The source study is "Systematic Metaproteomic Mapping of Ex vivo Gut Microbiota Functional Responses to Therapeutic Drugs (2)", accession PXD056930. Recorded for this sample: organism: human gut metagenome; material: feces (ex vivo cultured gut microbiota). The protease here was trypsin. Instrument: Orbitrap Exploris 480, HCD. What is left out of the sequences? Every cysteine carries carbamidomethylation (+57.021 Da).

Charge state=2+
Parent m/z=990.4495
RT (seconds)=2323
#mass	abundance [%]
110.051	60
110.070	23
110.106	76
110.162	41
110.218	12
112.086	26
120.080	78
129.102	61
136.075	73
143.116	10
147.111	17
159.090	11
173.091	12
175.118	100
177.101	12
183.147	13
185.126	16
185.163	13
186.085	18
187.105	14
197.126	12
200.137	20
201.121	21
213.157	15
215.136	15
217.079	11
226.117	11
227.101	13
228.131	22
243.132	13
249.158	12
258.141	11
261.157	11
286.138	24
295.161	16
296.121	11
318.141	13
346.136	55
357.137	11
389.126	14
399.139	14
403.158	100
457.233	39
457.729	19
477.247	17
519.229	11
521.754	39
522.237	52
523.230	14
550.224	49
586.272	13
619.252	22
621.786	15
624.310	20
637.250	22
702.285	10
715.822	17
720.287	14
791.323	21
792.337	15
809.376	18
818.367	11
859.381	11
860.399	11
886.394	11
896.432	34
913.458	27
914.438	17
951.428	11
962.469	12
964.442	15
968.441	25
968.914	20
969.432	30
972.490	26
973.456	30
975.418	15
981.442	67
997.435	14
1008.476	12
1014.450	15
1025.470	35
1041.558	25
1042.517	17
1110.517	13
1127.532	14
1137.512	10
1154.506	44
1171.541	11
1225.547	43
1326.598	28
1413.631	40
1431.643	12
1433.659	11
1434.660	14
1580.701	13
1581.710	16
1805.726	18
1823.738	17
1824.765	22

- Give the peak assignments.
  175.12 -> y1, 913.46 -> y7, 521.75 -> y8++, 1171.54 -> y9, 586.27 -> y9++, 621.79 -> y10++, 715.82 -> y12++, 346.14 -> b3, 403.16 -> b4, 550.22 -> b5, 637.25 -> b6, 477.25 -> y3-NH3, 624.31 -> y4-NH3, 896.43 -> y7-NH3, 1025.47 -> y8-NH3, 1154.51 -> y9-NH3, 1225.55 -> y10-NH3, 1326.60 -> y11-NH3, 1413.63 -> y12-NH3, 619.25 -> b6-H2O, 720.29 -> b7-H2O, 791.32 -> b8-H2O, 318.14 -> a3, 981.44 -> prec-H2O++, 173.09 -> int TA, 186.09 -> int NA, 217.08 -> int ES, 112.09 -> Imm-R-NH3, 120.08 -> Imm-F, 136.08 -> Imm-Y

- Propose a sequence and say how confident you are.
    (pyro)-QYAGFSTAEESNAFYRR [99%]

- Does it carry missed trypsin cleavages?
  n = 1; after R16.

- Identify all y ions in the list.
  y1, y7, y8, y9, y10 and y12.

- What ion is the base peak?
  The peak at m/z 175.118 is the ion y1, which here means the last residue (R), charge 1+.